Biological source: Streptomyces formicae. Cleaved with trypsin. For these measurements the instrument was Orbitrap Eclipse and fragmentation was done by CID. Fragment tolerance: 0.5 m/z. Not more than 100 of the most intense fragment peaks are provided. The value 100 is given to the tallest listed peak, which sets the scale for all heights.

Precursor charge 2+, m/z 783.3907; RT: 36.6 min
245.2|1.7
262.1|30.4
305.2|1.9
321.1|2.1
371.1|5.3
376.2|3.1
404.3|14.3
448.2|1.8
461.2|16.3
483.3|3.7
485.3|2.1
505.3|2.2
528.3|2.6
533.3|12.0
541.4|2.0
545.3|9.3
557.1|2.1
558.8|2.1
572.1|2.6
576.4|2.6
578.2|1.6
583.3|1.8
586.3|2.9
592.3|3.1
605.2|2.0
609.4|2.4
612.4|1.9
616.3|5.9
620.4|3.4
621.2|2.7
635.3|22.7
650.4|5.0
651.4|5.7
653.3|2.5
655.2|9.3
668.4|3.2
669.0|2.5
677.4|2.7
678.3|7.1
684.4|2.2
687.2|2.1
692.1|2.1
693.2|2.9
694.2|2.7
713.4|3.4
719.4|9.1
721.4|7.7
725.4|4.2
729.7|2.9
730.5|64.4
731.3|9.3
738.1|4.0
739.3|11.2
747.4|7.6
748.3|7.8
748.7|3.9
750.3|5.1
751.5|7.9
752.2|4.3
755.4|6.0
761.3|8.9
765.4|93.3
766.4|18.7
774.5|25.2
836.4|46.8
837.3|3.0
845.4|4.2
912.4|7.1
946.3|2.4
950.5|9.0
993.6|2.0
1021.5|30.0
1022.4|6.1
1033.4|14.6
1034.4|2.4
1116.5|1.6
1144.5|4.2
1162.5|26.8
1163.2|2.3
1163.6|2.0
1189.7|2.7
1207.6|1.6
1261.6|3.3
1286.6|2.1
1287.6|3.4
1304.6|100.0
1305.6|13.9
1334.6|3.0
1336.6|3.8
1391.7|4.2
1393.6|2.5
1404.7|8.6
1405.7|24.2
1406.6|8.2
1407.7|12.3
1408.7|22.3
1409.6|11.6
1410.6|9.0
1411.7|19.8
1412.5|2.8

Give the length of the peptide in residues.
Length: 12 residues.

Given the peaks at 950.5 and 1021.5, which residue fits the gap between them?
Difference 71.0, in line with alanine (A) (residue mass 71.0).

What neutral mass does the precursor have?
That works out to 1564.767 Da: (m/z − 1.00728) × 2.

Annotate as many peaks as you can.
  262.1 y2
  376.2 a1
  404.3 b1
  448.2 y4
  505.3 a2
  528.3 y5-NH3
  533.3 b2
  545.3 y5
  592.3 a3
  616.3 y6
  620.4 b3
  713.4 y7-NH3
  721.4 b4
  730.5 y7
  731.3 y7 13C
  774.5 precursor-H2O++
  836.4 b5
  837.3 b5 13C
  845.4 y8
  950.5 b6
  1021.5 b7
  1022.4 b7 13C
  1033.4 y10
  1034.4 y10 13C
  1144.5 y11-H2O
  1162.5 y11
  1189.7 b9
  1286.6 b10-H2O
  1287.6 b10-NH3
  1304.6 b10
  1305.6 b10 13C
  1391.7 b11

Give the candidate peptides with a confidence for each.
(tmtpro)-VESTDNAPADSR, probability 99%

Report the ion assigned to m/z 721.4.
m/z 721.4 is b4: the first 4 residues (VEST), charge 1+.